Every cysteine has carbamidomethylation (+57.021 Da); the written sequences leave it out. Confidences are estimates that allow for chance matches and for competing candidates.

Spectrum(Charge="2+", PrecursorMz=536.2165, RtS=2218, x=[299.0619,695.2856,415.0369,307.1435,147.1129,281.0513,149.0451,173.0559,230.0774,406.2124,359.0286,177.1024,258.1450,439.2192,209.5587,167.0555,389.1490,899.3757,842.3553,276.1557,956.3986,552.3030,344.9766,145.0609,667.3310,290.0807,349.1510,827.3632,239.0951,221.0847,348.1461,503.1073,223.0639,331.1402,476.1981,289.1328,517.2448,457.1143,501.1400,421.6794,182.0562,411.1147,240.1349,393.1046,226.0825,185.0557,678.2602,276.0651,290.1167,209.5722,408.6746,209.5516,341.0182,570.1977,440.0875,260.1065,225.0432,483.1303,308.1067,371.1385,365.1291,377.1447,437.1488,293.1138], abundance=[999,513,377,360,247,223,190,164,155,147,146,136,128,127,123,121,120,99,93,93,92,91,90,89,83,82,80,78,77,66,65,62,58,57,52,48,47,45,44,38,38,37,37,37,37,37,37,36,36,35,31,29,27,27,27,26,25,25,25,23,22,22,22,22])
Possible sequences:
#1 N[+0.9840]GGFCEVCK | 99%
Modified residues: deamidation on N1
Formula: C43H66N12O16S2
Cleavages seen: 7 of 8
From protein: Prosaposin (Psap, Q61207)
Location: 438-446
Organism: Mus musculus
Observed mass: 1070.418 Da
Ions assigned: 145.0609 [a(2)]; 147.1129 [y(1)]; 173.0559 [b(2)]; 230.0774 [b(3)]; 289.1328 [y(2)-H2O]; 290.1167 [y(2)-NH3]; 307.1435 [y(2)]; 348.1461 [y(5)++]; 349.1510 [a(4)]; 365.1291 [internal-GFC]; 371.1385 [internal-CEV-H2O]; 377.1447 [b(4)]; 389.1490 [internal-CEV]; 406.2124 [y(3)]; 421.6794 [y(6)++]; 437.1488 [internal-FCE]; 517.2448 [y(4)-H2O]; 678.2602 [y(5)-NH3]; 695.2856 [y(5)]; 842.3553 [y(6)]; 899.3757 [y(7)]; 956.3986 [y(8)]

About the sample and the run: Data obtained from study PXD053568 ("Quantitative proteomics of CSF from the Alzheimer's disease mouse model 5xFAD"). Derived from Mus musculus. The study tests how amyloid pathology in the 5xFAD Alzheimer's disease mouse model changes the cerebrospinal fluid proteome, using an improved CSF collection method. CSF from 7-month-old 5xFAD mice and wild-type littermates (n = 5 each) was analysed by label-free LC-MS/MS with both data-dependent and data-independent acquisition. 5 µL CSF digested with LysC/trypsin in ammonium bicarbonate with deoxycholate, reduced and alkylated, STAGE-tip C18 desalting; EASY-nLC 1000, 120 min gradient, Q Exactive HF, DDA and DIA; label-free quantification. Experimental condition: material: cerebrospinal fluid. Protein cleavage by trypsin. The spectra come from Q Exactive HF, and fragmentation was by HCD.